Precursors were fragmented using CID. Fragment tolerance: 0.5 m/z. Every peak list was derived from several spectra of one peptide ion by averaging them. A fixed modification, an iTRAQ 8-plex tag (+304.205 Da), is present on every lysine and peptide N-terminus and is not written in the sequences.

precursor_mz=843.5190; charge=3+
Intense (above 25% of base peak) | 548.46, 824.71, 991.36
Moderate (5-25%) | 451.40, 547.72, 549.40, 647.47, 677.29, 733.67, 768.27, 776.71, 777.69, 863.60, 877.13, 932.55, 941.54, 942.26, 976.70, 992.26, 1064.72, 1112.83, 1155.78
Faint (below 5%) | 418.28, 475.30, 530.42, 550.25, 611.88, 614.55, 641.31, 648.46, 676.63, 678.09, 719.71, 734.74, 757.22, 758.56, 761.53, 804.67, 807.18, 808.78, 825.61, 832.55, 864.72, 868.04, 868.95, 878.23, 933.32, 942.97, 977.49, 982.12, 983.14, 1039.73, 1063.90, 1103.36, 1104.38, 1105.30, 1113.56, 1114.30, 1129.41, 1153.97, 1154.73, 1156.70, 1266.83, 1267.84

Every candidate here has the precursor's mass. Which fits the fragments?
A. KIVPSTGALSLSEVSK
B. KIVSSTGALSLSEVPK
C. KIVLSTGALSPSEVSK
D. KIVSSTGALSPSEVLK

Answer: B
For the b and y ions, the match counts are 4 for A, 15 for B, 4 for C and 13 for D.

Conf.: 0.99
Assigned peaks:
* 451.40 = y1 +K
* 548.46 = y2 +P
* 647.47 = y3 +V
* 863.60 = y5 +SE
* 976.70 = y6 +L
* 733.67 = b9++
* 877.13 = b12++ +SLS
* 941.54 = b13++ +E
* 991.36 = b14++ +V
* 1039.73 = b15++ +P
* 530.42 = y2-H2O
* 768.27 = b10-H2O++
* 824.71 = b11-H2O++
* 932.55 = b13-H2O++
* 776.71 = y4 or b10++
* 549.40 = y2 13C
* 648.46 = y3 13C
* 864.72 = y5 13C